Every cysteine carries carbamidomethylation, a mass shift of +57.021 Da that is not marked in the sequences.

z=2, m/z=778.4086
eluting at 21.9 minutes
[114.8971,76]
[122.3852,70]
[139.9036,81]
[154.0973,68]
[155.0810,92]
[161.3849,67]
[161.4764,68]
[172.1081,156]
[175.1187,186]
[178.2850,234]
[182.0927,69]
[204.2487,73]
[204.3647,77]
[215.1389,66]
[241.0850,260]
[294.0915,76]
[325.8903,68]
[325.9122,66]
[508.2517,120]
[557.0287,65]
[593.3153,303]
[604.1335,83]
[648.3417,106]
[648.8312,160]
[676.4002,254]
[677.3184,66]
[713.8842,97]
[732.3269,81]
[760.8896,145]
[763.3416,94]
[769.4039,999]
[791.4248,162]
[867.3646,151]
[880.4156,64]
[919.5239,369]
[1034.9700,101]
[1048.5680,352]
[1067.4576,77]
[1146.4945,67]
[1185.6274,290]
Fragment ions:
- parent-H2O++, 769.4039
- y8, 919.5239
- y9, 1048.5680
- y10++, 593.3153
- y10, 1185.6274
- y6, 676.4002
- y1, 175.1187
- y7, 791.4248
- y11-NH3++, 648.8312
- b4, 508.2517
- y11-H2O++, 648.3417
- y12++, 713.8842
- a2, 215.1389
- b7, 880.4156
Interpretation: ELQHEKDTSSLLR (confident)
Modifications: none | Monoisotopic mass: 1554.8002 Da | Precursor mass error: +1.6 ppm | Backbone bonds with an ion: 7 of 12 | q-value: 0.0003 | Order taken from the database: L2-Q3, T8-L12

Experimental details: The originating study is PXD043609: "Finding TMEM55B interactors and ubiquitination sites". The sample material stems from Homo sapiens. Sample details: strain: U2OS; material: cells; genotype: overexpression of TMEM55B-GFP; extract: GFP immunoprecipitation, gel bands. The protease here was trypsin. Acquisition details: instrument Orbitrap Fusion Lumos, fragmentation HCD.